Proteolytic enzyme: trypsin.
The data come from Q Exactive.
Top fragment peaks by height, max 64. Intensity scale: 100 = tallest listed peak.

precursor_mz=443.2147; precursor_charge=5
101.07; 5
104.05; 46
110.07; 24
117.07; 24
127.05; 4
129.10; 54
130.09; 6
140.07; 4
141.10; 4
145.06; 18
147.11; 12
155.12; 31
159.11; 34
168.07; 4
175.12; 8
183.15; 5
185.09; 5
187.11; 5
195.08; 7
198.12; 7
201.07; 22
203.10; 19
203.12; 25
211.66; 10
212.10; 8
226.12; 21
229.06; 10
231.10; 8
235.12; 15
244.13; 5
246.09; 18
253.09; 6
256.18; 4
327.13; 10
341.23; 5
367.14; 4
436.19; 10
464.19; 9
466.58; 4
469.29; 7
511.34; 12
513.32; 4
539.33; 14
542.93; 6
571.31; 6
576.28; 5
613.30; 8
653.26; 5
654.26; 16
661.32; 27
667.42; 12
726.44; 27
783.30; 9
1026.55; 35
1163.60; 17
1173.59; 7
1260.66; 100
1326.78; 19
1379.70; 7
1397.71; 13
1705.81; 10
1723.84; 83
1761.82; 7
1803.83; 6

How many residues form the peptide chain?
Length: 22 residues.

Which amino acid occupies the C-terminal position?
The residue is arginine (R).

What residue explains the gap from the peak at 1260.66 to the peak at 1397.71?
A difference of 137.05 is observed; it matches histidine (H), residue mass 137.06.

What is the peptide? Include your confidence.
GSVMNPNDHPHGGGEGRAPIGR - confident, 99%

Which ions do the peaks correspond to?
1260.66 = y13; 1723.84 = y17; 104.05 = imm M; 1026.55 = y11; 159.11 = SV-CO internal; 726.44 = y7; 117.07 = a2; 110.07 = imm H; 226.12 = b3-H2O; 145.06 = b2; 246.09 = MN internal; 1163.60 = y12; 235.12 = HP internal; 1397.71 = y14; 327.13 = PND internal; 1705.81 = y17-H2O; 464.19 = PNDH internal; 212.10 = NP internal; 175.12 = y1; 613.30 = y18+++; 1379.70 = y14-H2O; 253.09 = DH internal; 542.93 = y16+++; 187.11 = SV internal; 244.13 = b3; 127.05 = b2-H2O; 513.32 = y5; 466.58 = y14+++; 367.14 = NDH internal

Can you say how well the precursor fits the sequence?
The calculated m/z equals 443.2143; accordingly, the error equals +0.9 ppm.

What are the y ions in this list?
y1, y5, y7, y11, y12, y13, y14, y16, y17 and y18.